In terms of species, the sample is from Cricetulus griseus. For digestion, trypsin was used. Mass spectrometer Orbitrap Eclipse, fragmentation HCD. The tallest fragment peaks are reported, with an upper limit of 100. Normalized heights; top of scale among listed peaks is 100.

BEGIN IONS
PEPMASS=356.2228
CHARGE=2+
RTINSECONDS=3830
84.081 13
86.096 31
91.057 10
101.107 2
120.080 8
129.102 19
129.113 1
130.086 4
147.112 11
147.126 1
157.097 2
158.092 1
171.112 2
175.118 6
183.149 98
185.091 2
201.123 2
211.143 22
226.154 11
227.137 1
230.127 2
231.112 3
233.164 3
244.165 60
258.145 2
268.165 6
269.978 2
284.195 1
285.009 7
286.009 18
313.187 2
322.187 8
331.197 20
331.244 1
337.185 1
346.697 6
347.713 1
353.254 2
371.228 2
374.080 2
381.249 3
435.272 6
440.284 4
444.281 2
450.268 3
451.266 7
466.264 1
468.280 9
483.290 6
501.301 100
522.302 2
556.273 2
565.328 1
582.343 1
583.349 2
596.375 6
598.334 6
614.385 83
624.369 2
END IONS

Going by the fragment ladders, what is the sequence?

The precursor sits at m/z 356.2228 with charge 2+, so the neutral mass is 710.431 Da.

y ladder (C-terminus first), start = water + proton (19.018):
y1 147.112: +128.094 = K
y2 244.165: +97.053 = P
y3 331.197: +87.032 = S
y4 444.281: +113.084 = L/I
y5 501.301: +57.020 = G
y6 614.385: +113.084 = L/I
From the last y ion to the intact peptide (MH+): 97.05 = P

b series, read from the N-terminus, beginning at a proton (1.007):
b2 211.143: +210.136 = a mass that would fit L/I + P
b3 268.165: +57.022 = G
b4 381.249: +113.084 = L/I
b5 468.280: +87.031 = S
b6 565.328: +97.048 = P
Interval from the last b ion to the full peptide (MH+ less H2O): 128.10 = K

We match the spectrum to PLGLSPK, calculated mass 710.433 Da. The steps do not tell L from I, so the letters chosen there are not shown by the ladders.

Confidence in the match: very strong, 99%
Fragment annotation: {"immonium K-17": 84.08, "immonium L/I": 86.10, "immonium K": 101.11, "y1-18": 129.10, "y1-17": 130.09, "y1": 147.11, "int SP-28": 157.10, "int LG": 171.11, "a2": 183.15, "int SP": 185.09, "int LS": 201.12, "b2": 211.14, "y2-18": 226.15, "y2-17": 227.14, "y2": 244.17, "int GLS": 258.15, "b3": 268.17, "int LGL": 284.20, "y3-18": 313.19, "y3": 331.20, "precursor-17(2+)": 347.71, "a4": 353.25, "int LGLS": 371.23, "b4": 381.25, "a5": 440.28, "y4": 444.28, "b5-18": 450.27, "b5": 468.28, "y5-18": 483.29, "y5": 501.30, "b6": 565.33, "y6-18": 596.38, "y6": 614.39}